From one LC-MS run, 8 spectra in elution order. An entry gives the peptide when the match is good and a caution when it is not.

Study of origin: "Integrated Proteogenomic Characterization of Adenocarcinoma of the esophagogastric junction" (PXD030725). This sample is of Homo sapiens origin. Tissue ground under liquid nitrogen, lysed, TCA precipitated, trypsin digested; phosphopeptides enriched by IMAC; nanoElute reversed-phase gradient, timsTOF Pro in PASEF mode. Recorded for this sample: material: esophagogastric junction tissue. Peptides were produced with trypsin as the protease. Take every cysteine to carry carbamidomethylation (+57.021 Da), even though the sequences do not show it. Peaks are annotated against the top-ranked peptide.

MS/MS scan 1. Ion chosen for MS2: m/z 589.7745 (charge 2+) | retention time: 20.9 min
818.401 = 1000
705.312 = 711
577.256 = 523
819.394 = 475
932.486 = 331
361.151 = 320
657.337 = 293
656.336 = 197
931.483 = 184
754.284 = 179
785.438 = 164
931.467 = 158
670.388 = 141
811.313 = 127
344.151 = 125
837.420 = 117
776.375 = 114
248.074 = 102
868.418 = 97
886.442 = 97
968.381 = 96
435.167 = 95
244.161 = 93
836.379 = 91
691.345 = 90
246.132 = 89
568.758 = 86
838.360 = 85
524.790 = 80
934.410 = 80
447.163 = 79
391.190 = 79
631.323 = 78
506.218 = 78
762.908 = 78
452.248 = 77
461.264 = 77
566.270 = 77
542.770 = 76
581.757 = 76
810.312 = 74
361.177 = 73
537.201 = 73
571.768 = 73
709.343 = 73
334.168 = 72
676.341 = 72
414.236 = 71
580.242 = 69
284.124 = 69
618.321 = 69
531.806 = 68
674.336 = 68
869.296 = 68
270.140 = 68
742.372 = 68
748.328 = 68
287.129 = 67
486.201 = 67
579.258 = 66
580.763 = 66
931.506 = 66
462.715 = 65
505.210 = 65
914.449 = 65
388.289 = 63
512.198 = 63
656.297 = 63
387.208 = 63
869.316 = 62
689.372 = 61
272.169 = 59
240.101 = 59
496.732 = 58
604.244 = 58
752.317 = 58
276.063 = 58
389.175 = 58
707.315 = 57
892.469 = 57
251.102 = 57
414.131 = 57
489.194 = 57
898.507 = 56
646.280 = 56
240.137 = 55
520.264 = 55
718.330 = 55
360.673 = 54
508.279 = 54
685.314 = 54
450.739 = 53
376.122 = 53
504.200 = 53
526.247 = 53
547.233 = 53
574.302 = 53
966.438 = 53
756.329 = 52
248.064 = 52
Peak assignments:
- y(3) +SER, 391.190
- y(4) +D, 506.218
- y(5) +A, 577.256
- y(6) +Q, 705.312
- y(7) +L, 818.401
- y(8) +L, 931.483
- b(2) +SC, 248.074
- b(3) +L, 361.151
- y(4)-NH3, 489.194
- y(6)-H2O^2, 344.151
- y(8)-NH3, 914.449
- b(6)-NH3, 656.297
- precursor-H2O^2, 580.763
- int. CLL, 387.208
Leading candidate: SCLLQADSER
Confidence in the match: firm

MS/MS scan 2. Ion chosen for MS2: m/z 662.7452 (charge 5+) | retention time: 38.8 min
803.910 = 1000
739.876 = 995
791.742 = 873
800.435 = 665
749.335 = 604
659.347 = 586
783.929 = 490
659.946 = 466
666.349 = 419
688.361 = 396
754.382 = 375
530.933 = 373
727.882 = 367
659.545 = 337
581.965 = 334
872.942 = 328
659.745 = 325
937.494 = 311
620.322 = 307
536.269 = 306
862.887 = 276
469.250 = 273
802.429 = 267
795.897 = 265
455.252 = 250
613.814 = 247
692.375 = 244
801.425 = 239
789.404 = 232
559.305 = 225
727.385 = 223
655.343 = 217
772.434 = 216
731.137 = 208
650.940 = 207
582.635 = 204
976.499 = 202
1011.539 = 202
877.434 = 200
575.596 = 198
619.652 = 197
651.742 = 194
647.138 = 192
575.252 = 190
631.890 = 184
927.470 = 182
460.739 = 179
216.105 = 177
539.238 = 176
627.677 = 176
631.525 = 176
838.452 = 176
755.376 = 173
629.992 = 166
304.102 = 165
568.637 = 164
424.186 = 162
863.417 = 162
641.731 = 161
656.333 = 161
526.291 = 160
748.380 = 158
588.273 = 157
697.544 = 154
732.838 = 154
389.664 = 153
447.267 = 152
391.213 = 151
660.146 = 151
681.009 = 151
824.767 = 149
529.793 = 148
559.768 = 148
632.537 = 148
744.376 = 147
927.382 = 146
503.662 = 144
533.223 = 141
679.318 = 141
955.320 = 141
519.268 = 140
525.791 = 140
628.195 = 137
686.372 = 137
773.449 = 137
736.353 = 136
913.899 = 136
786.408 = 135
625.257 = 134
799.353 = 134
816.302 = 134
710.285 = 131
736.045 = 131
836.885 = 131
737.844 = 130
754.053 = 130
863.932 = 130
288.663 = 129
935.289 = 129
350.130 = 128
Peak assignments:
- y(11)^2, 666.349
- y(12)^2 +F, 739.876
- y(13)^2 +Q, 803.910
- y(13)^3, 536.269
- y(14)^3 +H, 581.965
- y(15)^3 +L, 619.652
- y(19)^3, 754.053
- y(20)^3 +I, 791.742
- b(3) +FSR, 391.213
- b(5) +PA, 559.305
- b(7) +QL, 800.435
- b(8) +H, 937.494
- b(8)^2, 469.250
- b(9)^2 +I, 525.791
- b(13)^2, 727.385
- b(14)^2 +L, 783.929
- b(15)^3 +H, 568.637
- y(14)-NH3^2, 863.932
- b(8)-NH3^2, 460.739
- precursor-NH3^5, 659.347
- b(9)^2+i, 526.291
- precursor-NH3^5+i, 659.545
- precursor-NH3^5+2i, 659.745
- precursor-NH3^5+3i, 659.946
- b(13)^2+i, 727.882
Leading candidate: FSRPAQLHIGFQALHQFCAQHGRPPRPR
Confidence in the match: good

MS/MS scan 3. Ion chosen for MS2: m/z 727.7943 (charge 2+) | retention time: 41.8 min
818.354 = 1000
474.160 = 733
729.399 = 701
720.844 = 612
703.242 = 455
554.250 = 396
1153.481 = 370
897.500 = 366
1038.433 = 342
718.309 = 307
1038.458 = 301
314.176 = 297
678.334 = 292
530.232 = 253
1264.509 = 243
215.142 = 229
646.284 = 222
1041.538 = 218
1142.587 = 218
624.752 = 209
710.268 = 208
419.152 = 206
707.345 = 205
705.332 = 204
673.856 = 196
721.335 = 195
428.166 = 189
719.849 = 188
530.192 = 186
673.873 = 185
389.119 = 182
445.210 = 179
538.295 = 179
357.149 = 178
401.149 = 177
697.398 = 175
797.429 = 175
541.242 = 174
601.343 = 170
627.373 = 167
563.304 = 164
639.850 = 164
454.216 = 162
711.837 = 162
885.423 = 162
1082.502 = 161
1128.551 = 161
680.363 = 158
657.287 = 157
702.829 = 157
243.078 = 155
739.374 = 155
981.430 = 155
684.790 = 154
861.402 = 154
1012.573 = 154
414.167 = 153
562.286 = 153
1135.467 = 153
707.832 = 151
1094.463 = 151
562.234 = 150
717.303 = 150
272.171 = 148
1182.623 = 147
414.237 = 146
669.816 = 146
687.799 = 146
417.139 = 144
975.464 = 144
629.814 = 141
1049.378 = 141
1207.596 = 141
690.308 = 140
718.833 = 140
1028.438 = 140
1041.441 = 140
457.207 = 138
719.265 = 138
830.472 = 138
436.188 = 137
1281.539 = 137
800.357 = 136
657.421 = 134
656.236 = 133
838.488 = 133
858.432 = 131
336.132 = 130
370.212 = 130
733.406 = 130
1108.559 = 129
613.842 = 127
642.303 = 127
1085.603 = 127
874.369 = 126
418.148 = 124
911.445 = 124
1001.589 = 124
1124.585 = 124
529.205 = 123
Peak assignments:
- y(4), 554.250
- y(5) +Y, 717.303
- y(6) +T, 818.354
- y(7) +Y, 981.430
- y(8) +G, 1038.433
- y(10) +EN, 1281.539
- b(3) +(+42.01)-MEN, 417.139
- b(4) +G, 474.160
- y(6)-H2O, 800.357
- y(9)-NH3, 1135.467
- y(10)-NH3, 1264.509
- precursor-NH3^2, 719.265
Leading candidate: (+42.01)-MENGYTYEDYK
Confidence in the match: firm

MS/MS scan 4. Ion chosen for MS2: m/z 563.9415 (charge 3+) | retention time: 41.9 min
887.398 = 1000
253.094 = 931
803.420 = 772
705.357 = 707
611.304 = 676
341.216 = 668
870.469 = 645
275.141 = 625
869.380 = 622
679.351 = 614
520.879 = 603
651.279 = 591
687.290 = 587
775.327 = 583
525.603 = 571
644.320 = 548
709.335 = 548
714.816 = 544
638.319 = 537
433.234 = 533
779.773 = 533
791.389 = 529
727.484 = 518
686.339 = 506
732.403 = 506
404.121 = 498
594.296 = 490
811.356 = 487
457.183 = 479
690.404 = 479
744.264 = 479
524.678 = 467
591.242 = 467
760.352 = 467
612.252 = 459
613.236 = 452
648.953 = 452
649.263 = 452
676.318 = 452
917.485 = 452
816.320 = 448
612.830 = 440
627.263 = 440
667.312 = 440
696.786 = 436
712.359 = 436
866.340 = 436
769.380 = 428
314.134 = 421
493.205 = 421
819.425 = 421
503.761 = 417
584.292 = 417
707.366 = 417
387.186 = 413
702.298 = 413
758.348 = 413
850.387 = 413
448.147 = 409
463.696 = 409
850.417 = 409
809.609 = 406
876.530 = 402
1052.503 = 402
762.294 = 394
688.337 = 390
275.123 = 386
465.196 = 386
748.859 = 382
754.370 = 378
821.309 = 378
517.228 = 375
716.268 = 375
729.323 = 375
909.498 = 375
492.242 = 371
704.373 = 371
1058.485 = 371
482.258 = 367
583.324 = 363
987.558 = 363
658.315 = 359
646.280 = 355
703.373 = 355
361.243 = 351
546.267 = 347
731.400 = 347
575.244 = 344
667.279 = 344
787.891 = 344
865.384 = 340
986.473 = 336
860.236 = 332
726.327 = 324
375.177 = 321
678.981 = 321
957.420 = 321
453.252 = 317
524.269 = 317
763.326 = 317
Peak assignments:
- y(3) +PPK, 341.216
- y(6) +SFE, 704.373
- y(7) +V, 803.420
- b(3) +EKE, 387.186
- b(6) +EEL, 758.348
- b(7) +E, 887.398
- b(8) +V, 986.473
- y(6)-H2O, 686.339
- b(5)-H2O, 627.263
- b(5)-H2O^2, 314.134
- b(7)-H2O, 869.380
- b(12)-H2O^2, 714.816
Leading candidate: EKEEELEVSFEPPK
Confidence in the match: good

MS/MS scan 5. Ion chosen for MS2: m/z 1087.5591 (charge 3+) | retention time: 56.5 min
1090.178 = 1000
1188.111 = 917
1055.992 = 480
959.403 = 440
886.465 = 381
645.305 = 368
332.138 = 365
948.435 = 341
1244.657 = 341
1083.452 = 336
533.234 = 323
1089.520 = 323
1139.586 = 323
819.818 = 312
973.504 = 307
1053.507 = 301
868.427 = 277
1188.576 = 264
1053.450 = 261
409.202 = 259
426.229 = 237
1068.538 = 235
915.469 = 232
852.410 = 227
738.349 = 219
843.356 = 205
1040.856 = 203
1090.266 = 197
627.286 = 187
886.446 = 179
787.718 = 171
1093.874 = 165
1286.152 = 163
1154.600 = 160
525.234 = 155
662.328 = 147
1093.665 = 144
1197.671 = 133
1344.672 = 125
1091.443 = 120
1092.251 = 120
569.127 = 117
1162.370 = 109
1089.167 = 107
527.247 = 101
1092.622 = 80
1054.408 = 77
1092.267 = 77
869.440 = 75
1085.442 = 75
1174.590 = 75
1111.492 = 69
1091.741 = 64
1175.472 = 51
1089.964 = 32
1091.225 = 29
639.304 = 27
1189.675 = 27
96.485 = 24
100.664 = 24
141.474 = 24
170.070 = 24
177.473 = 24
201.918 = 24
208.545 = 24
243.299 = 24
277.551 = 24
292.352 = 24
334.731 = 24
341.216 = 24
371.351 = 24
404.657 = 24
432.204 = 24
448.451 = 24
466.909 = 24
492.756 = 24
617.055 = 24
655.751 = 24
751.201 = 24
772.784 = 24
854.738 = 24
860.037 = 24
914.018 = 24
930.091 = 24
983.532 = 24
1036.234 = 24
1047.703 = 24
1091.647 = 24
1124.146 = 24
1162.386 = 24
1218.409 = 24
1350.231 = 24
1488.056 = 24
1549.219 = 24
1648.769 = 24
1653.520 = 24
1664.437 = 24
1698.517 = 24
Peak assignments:
- y(8), 915.469
- y(20)^2, 1139.586
- y(21)^2 +P, 1188.111
- y(22)^2 +L, 1244.657
- b(6), 645.305
- b(8) +QL, 886.446
- b(17)^2, 973.504
Leading candidate: LEATETQLPIYTPLTHHGELTGHFQGEIK
Confidence in the match: tentative

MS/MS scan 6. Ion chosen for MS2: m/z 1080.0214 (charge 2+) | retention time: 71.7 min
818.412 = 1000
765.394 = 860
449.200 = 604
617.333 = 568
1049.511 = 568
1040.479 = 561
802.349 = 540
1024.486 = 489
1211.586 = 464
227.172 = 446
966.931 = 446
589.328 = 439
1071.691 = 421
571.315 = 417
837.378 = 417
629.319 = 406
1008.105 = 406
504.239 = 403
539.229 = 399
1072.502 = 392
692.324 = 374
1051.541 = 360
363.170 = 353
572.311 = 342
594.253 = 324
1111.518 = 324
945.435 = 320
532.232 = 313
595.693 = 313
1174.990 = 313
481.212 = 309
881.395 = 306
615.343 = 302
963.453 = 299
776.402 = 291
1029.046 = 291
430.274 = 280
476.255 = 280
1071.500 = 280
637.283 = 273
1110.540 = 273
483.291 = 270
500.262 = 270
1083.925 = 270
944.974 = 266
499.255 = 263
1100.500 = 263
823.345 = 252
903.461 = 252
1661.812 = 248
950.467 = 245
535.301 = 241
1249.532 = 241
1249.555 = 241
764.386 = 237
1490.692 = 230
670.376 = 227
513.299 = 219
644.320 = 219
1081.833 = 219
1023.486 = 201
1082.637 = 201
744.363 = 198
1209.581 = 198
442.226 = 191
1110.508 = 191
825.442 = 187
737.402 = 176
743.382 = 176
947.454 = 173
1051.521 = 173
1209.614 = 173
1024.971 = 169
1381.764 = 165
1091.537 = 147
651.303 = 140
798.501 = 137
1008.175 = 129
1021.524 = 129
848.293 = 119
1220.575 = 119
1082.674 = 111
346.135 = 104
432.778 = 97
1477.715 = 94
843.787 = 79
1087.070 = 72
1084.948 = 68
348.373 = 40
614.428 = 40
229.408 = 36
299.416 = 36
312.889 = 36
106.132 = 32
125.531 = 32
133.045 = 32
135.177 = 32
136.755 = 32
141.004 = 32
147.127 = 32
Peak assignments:
- y(4), 499.255
- y(7) +GVY, 818.412
- y(8) +E, 947.454
- y(9) +Y, 1110.508
- y(10) +V, 1209.581
- y(17)^2, 966.931
- y(18)^2 +L, 1023.486
- b(2) +IL, 227.172
- b(6), 617.333
- b(7) +F, 764.386
- b(9) +GE, 950.467
- b(10) +V, 1049.511
- y(5)-H2O, 644.320
- y(6)-H2O, 743.382
- y(6)-NH3, 744.363
- a(6), 589.328
- a(10), 1021.524
- precursor-NH3^2, 1071.500
- int. GEVY, 449.200
Leading candidate: ILGEGFFGEVYEGVYTNHK
Confidence in the match: firm

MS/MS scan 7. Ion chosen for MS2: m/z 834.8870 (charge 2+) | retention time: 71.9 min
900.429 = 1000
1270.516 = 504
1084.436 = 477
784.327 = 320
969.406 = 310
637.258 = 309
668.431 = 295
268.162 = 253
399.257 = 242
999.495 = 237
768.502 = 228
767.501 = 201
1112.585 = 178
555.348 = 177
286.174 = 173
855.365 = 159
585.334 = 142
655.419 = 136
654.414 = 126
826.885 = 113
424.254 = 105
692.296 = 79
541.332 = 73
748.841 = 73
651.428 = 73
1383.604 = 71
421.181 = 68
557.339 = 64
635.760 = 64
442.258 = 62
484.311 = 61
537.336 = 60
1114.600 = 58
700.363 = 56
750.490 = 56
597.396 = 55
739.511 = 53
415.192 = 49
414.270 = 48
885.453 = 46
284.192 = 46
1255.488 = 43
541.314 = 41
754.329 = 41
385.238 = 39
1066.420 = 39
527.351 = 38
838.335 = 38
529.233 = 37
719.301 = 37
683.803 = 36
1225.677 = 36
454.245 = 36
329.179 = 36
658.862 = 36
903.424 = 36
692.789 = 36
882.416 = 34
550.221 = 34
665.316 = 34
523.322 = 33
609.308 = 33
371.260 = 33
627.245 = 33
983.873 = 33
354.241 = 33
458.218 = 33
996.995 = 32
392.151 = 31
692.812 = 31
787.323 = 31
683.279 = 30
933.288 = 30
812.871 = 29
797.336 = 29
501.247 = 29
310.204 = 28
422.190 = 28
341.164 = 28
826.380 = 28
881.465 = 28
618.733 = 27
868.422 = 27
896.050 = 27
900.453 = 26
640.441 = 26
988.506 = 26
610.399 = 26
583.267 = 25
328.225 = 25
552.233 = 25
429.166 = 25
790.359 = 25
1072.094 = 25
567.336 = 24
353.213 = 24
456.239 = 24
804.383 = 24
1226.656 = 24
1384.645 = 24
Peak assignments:
- y(3) +MDR, 421.181
- y(4) +E, 550.221
- y(5) +S, 637.258
- y(6) +F, 784.327
- y(7) +A, 855.365
- y(8) +N, 969.406
- y(9) +D, 1084.436
- y(10) +W, 1270.516
- y(10)^2, 635.760
- y(11) +L, 1383.604
- y(11)^2, 692.296
- y(12)^2 +I, 748.841
- b(3) +ATI, 286.174
- b(4) +L, 399.257
- b(5) +W, 585.334
- b(6) +D, 700.363
- b(8) +NA, 885.453
- y(7)-NH3, 838.335
- y(9)-H2O, 1066.420
- y(10)-NH3^2, 627.245
- y(11)-NH3^2, 683.803
- y(13)-H2O^2, 790.359
- b(3)-H2O, 268.162
- b(5)-H2O, 567.336
- b(8)-NH3, 868.422
- a(5), 557.339
- precursor-NH3^2, 826.380
Leading candidate: ATILWDNAFSEMDR
Confidence in the match: firm
Probable second peptide in the scan: GIISALLVPPETEEAK (2+), giving b(6) 555.348, b(7) 668.431, b(8) 767.501, y(8) 900.429, y(9) 999.495, y(10) 1112.585

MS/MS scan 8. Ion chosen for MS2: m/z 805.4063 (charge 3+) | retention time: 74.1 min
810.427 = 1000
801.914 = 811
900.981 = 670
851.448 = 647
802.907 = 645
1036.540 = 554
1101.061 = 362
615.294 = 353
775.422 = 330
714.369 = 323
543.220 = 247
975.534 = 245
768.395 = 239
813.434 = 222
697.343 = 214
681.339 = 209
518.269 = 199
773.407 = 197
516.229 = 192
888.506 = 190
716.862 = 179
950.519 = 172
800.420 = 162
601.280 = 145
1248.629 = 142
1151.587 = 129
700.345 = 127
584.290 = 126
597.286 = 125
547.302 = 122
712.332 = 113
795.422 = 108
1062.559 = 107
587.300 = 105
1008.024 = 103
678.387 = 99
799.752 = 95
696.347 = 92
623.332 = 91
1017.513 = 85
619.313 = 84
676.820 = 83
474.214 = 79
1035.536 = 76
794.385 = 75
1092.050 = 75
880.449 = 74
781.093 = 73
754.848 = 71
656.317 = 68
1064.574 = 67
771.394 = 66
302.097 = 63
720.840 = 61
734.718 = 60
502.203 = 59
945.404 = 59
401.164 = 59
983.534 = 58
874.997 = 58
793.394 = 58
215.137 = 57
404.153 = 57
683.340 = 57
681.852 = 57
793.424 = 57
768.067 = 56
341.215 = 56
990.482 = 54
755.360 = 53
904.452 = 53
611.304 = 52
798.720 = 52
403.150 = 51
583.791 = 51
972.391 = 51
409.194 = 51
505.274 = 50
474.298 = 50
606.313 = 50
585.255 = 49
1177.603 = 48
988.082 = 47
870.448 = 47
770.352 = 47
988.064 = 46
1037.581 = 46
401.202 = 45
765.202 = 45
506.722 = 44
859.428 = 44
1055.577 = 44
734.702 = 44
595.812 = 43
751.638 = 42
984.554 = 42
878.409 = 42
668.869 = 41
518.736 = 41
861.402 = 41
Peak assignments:
- y(5), 547.302
- y(7) +DL, 775.422
- y(8) +L, 888.506
- y(9) +S, 975.534
- y(10) +S, 1062.559
- y(11) +D, 1177.603
- y(12) +A, 1248.629
- y(15)^2 +PQM, 802.907
- y(16)^2 +I, 859.428
- b(6), 697.343
- b(7) +I, 810.427
- b(9) +PQ, 1035.536
- b(9)^2, 518.269
- b(10)^2 +M, 583.791
- b(11)^2 +A, 619.313
- b(12)^2 +D, 676.820
- y(13)-H2O^2, 681.339
- y(15)-NH3^2, 794.385
- b(7)-NH3, 793.394
- b(9)-H2O, 1017.513
- b(14)-H2O^2, 754.848
- int. SELA, 401.202
- int. PQMAD, 543.220
Leading candidate: NGQHFIIPQMADSSLDLSELAK
Confidence in the match: good